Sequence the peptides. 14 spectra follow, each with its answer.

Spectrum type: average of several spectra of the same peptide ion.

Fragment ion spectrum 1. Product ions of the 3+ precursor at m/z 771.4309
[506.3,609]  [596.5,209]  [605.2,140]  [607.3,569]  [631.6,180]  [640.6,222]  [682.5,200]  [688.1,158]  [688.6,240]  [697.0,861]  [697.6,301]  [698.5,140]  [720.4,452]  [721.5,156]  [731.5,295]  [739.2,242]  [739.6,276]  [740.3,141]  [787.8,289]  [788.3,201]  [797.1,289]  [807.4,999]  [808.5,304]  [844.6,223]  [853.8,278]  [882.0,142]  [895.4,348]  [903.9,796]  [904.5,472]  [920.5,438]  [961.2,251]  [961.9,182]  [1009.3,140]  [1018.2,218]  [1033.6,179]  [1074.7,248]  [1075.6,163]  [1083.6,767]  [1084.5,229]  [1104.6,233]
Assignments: 506.3 -> y4, 607.3 -> y5, 640.6 -> b12++, 688.1 -> b13-H2O++, 697.0 -> b13++, 720.4 -> y6, 721.5 -> y6 13C, 797.1 -> b15++, 807.4 -> y7, 808.5 -> y7 13C, 844.6 -> b16-H2O++, 853.8 -> b16++, 903.9 -> b17++, 920.5 -> y8, 1009.3 -> b19-H2O++, 1018.2 -> b19++, 1033.6 -> y9, 1074.7 -> b20-H2O++, 1083.6 -> b20++, 1104.6 -> y10
Rank 1: LPVVDKDDNLVALLSLTDLMK
Est. probability: 0.99

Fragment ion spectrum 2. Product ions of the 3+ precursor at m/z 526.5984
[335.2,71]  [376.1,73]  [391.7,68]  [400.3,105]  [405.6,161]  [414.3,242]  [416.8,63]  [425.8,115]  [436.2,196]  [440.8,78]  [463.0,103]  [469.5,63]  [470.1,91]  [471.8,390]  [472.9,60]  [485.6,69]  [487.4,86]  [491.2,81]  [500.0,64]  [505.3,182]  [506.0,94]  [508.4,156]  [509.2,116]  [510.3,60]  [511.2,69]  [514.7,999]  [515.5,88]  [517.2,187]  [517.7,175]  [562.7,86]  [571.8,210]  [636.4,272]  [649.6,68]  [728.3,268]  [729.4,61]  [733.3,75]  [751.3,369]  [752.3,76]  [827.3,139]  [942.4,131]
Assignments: 335.2 -> y3, 376.1 -> y7++, 414.3 -> b7++, 416.8 -> y8-H2O++, 425.8 -> y8++, 436.2 -> y4, 471.8 -> b8++, 505.3 -> y5-H2O, 562.7 -> b10-H2O++, 571.8 -> b10++, 636.4 -> y6, 728.3 -> b6, 729.4 -> b6 13C, 733.3 -> y7-H2O, 751.3 -> y7, 752.3 -> y7 13C, 827.3 -> b7, 942.4 -> b8
Rank 1: NLHSFEVDLSTTSK
Est. probability: 0.90

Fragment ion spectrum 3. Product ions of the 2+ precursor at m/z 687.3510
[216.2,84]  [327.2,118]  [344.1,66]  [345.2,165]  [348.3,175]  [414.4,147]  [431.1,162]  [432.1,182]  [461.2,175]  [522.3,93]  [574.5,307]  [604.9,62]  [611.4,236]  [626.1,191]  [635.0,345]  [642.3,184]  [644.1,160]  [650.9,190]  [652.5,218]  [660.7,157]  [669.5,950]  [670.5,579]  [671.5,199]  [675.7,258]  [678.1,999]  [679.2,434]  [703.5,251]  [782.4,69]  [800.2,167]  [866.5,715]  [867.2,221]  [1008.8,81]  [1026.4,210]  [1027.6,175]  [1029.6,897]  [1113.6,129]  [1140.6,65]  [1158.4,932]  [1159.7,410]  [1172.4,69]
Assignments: 216.2 -> b2, 327.2 -> b3-H2O, 345.2 -> b3, 348.3 -> y3, 461.2 -> y4, 574.5 -> y5, 635.0 -> y10-H2O++, 644.1 -> y10++, 678.1 -> prec-H2O++, 703.5 -> y6, 782.4 -> b6-H2O, 800.2 -> b6, 866.5 -> y7, 1026.4 -> b8, 1029.6 -> y8, 1113.6 -> b9, 1140.6 -> y9-H2O, 1158.4 -> y9
Rank 1: SKEYYELLSNK
Est. probability: 0.99

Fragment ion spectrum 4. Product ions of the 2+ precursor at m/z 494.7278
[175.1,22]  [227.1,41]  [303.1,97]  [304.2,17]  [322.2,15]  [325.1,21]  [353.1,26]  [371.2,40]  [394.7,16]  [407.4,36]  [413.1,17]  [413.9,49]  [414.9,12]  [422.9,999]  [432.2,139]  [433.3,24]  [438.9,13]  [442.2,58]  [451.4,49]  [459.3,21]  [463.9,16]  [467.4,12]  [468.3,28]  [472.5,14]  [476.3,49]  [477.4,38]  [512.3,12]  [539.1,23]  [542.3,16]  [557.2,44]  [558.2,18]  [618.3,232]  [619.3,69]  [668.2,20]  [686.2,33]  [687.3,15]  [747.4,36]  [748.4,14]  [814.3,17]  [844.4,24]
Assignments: 175.1 -> y1, 303.1 -> y2, 353.1 -> b4-H2O, 371.2 -> b4, 422.9 -> y6++, 432.2 -> y3, 433.3 -> y3 13C, 442.2 -> y7-H2O++, 451.4 -> y7++, 557.2 -> b5, 558.2 -> b5 13C, 618.3 -> y4, 619.3 -> y4 13C, 668.2 -> b6-H2O, 686.2 -> b6, 687.3 -> b6 13C, 747.4 -> y5, 748.4 -> y5 13C, 814.3 -> b7, 844.4 -> y6
Rank 1: SGPEWEQR
Est. probability: 0.99

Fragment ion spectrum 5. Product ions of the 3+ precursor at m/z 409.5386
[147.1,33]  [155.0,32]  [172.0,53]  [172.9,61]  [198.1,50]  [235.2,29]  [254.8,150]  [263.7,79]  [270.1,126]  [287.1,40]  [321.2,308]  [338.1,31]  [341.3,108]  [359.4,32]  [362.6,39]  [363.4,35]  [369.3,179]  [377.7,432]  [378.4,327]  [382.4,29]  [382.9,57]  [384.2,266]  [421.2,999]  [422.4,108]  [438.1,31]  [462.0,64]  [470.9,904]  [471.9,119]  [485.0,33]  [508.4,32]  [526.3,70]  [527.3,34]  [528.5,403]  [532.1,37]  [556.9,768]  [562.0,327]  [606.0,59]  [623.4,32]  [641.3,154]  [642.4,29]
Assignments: 147.1 -> y1, 155.0 -> b2-NH3, 172.0 -> b2, 270.1 -> b3-NH3, 287.1 -> b3, 321.2 -> y5++, 377.7 -> y6++, 421.2 -> y7++, 470.9 -> y8++, 526.3 -> y4, 528.5 -> y9++, 556.9 -> y10++, 641.3 -> y5, 642.4 -> y5 13C
Rank 1: NGDVSLDELHK
Est. probability: 0.99

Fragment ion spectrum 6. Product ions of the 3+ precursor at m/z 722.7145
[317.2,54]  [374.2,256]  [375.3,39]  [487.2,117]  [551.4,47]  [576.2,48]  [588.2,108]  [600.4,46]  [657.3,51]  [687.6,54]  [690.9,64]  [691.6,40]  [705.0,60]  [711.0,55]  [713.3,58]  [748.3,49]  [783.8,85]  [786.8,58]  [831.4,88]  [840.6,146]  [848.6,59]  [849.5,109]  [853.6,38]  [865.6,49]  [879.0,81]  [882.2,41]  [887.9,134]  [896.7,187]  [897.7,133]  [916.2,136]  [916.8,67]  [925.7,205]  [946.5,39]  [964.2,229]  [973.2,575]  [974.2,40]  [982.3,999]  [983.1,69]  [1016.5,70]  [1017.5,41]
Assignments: 317.2 -> y3, 374.2 -> y4, 375.3 -> y4 13C, 487.2 -> y5, 600.4 -> y6, 690.9 -> b13++, 783.8 -> b15++, 786.8 -> y16++, 831.4 -> b16-H2O++, 840.6 -> b16++, 887.9 -> b17-H2O++, 896.7 -> b17++, 925.7 -> b18++, 973.2 -> b19-H2O++, 982.3 -> b19++, 1016.5 -> y10, 1017.5 -> y10 13C
Rank 1: LIHETTALAEADDDALIGIGK
Est. probability: 0.90

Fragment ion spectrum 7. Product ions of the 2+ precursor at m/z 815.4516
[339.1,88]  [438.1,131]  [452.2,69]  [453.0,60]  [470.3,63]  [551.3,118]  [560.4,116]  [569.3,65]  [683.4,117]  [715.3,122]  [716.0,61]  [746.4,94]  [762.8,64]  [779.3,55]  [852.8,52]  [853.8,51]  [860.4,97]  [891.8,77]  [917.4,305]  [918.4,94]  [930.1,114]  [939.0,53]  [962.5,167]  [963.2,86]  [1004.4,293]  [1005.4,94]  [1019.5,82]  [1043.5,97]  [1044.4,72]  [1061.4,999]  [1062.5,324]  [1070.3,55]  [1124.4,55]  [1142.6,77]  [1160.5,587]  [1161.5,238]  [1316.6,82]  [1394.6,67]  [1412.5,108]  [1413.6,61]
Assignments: 452.2 -> b5-H2O, 470.3 -> b5, 551.3 -> b6-H2O, 560.4 -> y6, 569.3 -> b6, 715.3 -> y15++, 746.4 -> y7, 860.4 -> y8, 917.4 -> y9, 918.4 -> y9 13C, 1004.4 -> y10, 1005.4 -> y10 13C, 1043.5 -> y11-H2O, 1061.4 -> y11, 1062.5 -> y11 13C, 1142.6 -> y12-H2O, 1160.5 -> y12, 1161.5 -> y12 13C, 1316.6 -> y14, 1394.6 -> b15-H2O
Rank 1: LSIGVVGSGNWGTAIAK
Est. probability: 0.99

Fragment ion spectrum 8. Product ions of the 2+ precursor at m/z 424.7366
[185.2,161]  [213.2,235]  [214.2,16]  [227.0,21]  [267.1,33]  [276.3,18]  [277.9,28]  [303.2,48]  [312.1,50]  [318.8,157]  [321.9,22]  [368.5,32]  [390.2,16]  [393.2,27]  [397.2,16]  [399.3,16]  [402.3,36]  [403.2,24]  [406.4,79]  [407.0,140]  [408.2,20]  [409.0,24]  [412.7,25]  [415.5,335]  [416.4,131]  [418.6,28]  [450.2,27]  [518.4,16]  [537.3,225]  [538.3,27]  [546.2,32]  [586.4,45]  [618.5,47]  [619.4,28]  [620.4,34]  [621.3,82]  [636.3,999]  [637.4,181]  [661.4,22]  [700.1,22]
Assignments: 185.2 -> a2, 213.2 -> b2, 303.2 -> y2, 312.1 -> b3, 318.8 -> y5++, 399.3 -> b4, 415.5 -> prec-H2O++, 450.2 -> y3, 537.3 -> y4, 538.3 -> y4 13C, 546.2 -> b5, 636.3 -> y5, 637.4 -> y5 13C
Rank 1: LVVSM[Oxidation]QR
Est. probability: 0.99

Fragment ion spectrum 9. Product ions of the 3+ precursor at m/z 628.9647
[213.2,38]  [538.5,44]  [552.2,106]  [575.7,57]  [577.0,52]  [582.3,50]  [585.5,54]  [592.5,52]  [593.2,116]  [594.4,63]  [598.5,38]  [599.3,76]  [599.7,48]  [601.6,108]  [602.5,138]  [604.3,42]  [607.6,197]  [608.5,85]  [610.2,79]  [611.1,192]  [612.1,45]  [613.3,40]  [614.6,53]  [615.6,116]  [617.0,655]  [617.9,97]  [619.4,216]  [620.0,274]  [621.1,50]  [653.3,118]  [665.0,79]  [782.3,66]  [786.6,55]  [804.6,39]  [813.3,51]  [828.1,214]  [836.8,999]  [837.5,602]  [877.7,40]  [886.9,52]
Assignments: 213.2 -> b2, 552.2 -> y5, 615.6 -> y10++, 617.0 -> b10++, 653.3 -> y6, 665.0 -> y11++, 782.3 -> y7, 786.6 -> y13++, 828.1 -> y14-H2O++, 836.8 -> y14++
Rank 1: LVTNEVHFYETGNM[Oxidation]SK
Est. probability: 0.99

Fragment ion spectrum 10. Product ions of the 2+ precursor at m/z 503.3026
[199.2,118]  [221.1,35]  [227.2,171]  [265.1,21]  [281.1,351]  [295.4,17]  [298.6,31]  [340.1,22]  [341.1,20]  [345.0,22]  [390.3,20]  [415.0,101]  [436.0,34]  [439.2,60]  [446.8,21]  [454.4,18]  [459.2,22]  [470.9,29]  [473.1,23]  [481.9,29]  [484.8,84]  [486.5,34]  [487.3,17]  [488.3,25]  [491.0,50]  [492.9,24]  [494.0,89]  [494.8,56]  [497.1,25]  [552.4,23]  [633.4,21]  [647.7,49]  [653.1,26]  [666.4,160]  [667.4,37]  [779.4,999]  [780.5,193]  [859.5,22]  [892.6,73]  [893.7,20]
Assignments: 199.2 -> a2, 227.2 -> b2, 439.2 -> y3, 446.8 -> y7++, 454.4 -> b4, 494.0 -> prec-H2O++, 552.4 -> y4, 666.4 -> y5, 667.4 -> y5 13C, 779.4 -> y6, 780.5 -> y6 13C, 859.5 -> b7, 892.6 -> y7, 893.7 -> y7 13C
Rank 1: ILLNIYEK
Est. probability: 0.99

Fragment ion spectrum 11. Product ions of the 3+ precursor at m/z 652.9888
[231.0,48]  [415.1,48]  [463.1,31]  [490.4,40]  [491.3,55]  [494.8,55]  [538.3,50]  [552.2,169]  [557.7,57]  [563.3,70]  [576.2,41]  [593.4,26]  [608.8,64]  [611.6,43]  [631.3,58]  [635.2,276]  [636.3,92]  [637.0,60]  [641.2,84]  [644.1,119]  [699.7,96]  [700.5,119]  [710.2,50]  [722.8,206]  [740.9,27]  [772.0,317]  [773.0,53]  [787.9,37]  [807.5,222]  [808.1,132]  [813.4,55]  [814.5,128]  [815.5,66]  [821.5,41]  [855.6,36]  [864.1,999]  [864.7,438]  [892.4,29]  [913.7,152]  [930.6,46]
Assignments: 231.0 -> b2, 415.1 -> b4, 494.8 -> y8++, 538.3 -> y4, 552.2 -> y9++, 722.8 -> y12++, 772.0 -> y13++, 807.5 -> y14++, 855.6 -> b8, 864.1 -> y15++, 913.7 -> y16++
Rank 1: MVLAVDLLNPSHESEM[Oxidation]R
Est. probability: 0.99

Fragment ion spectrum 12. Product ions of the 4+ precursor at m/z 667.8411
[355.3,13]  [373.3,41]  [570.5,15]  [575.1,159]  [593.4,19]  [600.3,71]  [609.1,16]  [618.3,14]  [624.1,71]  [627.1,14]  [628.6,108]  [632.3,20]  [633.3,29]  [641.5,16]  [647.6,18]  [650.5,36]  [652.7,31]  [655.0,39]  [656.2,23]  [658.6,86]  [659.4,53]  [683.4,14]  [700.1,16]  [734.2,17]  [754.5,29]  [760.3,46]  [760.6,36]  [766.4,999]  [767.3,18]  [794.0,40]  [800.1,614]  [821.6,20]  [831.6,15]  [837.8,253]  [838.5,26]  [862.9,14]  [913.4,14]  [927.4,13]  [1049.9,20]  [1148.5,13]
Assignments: 373.3 -> b4, 575.1 -> y10-H2O++ or y15+++, 633.3 -> y11++, 766.4 -> y21+++, 800.1 -> y22+++, 837.8 -> y23+++, 1049.9 -> y19++
Rank 1: SAITPTTGDTSQQDVKPSTEHINLK
Est. probability: 0.99

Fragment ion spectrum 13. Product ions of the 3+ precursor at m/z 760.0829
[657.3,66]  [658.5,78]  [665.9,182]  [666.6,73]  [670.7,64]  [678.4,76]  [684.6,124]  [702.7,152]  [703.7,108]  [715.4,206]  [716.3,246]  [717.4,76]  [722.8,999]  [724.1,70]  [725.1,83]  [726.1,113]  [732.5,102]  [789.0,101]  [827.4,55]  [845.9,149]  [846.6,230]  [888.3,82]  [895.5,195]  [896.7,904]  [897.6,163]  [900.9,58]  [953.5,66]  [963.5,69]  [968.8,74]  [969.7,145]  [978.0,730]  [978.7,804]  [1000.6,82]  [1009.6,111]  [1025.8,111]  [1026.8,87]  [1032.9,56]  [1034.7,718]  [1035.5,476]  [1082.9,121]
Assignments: 665.9 -> y11++, 715.4 -> y12++, 722.8 -> y18+++, 789.0 -> y13++, 845.9 -> y14++, 896.7 -> y15++, 978.0 -> y16++, 1034.7 -> y17++
Rank 1: LPLYTNFVNSFRPNINQLK
Est. probability: 0.99

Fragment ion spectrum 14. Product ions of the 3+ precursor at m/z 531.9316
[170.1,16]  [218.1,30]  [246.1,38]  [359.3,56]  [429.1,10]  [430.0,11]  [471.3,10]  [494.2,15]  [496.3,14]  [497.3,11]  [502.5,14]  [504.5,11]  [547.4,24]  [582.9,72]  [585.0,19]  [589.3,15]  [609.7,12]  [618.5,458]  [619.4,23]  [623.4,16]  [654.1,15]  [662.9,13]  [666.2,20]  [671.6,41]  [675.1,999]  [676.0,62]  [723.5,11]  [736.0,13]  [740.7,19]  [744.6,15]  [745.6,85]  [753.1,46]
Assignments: 218.1 -> a2, 246.1 -> b2, 359.3 -> b3, 547.4 -> y9++, 582.9 -> y10++, 618.5 -> y11++, 671.6 -> b12++, 675.1 -> y12++, 753.1 -> b13++
Rank 1: NMIAAAREAREQYA
Est. probability: 0.99

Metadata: Taxonomy: Schizosaccharomyces pombe. Fragmentation by CID. Low-resolution MS/MS; allow 0.5 m/z on fragment masses.